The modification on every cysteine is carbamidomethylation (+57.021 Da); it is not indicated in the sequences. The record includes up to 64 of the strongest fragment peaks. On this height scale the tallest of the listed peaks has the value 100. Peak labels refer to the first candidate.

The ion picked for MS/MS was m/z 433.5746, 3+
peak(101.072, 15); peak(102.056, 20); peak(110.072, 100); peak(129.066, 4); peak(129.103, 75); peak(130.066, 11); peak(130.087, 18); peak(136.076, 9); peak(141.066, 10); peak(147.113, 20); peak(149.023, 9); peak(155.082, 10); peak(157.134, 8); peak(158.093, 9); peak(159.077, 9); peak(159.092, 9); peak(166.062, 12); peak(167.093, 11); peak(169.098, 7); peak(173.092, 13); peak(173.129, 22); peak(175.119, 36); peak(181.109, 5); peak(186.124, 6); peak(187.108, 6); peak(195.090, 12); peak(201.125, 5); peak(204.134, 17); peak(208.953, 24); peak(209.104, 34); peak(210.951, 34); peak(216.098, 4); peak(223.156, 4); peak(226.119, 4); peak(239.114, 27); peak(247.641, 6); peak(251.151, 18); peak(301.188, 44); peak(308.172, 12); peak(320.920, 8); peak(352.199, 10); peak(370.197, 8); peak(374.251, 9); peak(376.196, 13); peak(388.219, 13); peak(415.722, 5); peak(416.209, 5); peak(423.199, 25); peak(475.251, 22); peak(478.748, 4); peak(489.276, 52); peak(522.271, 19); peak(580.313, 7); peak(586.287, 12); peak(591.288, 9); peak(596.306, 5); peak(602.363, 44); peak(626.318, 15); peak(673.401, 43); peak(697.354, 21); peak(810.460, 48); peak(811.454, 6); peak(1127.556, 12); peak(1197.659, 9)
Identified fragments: 175.119 [y1]; 376.196 [y3]; 489.276 [y4]; 602.363 [y5]; 673.401 [y6]; 810.460 [y7]; 1197.659 [y10]; 239.114 [b2]; 352.199 [b3]; 626.318 [b5]; 697.354 [b6]; 158.093 [y1-NH3]; 110.072 [immonium H]
Possible peptides: {"THLHHAILSNR": 0.99}
Calculated mass: 1297.7004 Da | Precursor error: +1.2 ppm | Intensity explained: 38% | Bonds covered: 9 of 10 | From protein: Uncharacterized protein (Tb03.48K5.840, Q582N1) | Position in protein: 208-218 | Species: Trypanosoma brucei | Precursor neutral mass: 1297.702 Da

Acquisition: Sample source (organism): Trypanosoma brucei. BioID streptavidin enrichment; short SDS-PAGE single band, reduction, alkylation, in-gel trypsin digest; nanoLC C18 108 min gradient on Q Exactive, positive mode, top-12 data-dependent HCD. Sample conditions: material: cells; time: bloodstream form. The digest was prepared with trypsin. Instrument for these spectra: Q Exactive. Fragment peaks have been charge-reduced to 1+ wherever their charge could be determined.